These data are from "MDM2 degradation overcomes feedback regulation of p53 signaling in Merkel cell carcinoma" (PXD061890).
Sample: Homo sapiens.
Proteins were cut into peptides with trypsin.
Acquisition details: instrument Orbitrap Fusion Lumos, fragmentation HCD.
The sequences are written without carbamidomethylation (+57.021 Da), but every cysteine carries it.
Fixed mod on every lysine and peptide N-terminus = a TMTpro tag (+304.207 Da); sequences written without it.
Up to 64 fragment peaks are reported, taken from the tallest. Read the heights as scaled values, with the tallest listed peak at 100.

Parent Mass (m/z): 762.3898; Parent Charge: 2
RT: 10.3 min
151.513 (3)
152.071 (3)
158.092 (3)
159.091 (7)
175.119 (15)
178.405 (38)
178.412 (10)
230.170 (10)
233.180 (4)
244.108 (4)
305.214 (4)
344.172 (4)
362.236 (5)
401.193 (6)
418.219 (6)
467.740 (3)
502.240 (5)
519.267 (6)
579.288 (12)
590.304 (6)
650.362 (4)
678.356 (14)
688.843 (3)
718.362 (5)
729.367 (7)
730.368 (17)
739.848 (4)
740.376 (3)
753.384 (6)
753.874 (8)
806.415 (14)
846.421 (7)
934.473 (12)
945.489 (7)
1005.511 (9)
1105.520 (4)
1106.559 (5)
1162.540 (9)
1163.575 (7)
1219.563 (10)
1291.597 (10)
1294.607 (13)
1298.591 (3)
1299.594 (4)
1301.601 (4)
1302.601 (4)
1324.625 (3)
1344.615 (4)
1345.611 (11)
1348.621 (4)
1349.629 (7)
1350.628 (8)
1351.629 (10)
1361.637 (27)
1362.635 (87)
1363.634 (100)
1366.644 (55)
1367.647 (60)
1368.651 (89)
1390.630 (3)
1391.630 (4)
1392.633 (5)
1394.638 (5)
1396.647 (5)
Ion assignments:
y1 +R	175.12
y3 +GW	418.22
y4 +T	519.27
y5 +A	590.30
y6 +Q	718.36
y7 +Q	846.42
y8 +V	945.49
y9 +C	1105.52
y10 +G	1162.54
b1 +G	362.24
b3 +GC	579.29
b4 +V	678.36
b5 +Q	806.42
b6 +Q	934.47
b7 +A	1005.51
b8 +T	1106.56
b9 +G	1163.58
y1-17	158.09
y2-17	344.17
y3-17	401.19
y4-17	502.24
a4	650.36
precursor-18^2+	753.38
precursor-17^2+	753.87
imm(W)	159.09
tag ion	305.21
Peptide: GGCVQQATGWR
Confidence: 99%
Modified residues: only the fixed ones | Chemical formula: C58[13C]7H103N19[15N]2O19S | Theoretical neutral mass: 1522.7635 Da | Mass error: +1.0 ppm | Matched intensity: 23% | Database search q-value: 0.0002 | Protein match: RNA-binding protein 6 (RBM6, P78332) | Protein positions: 1055-1065 | Protein's organism: Homo sapiens | Precursor neutral mass: 1522.765 Da | Residues the ladder does not order: none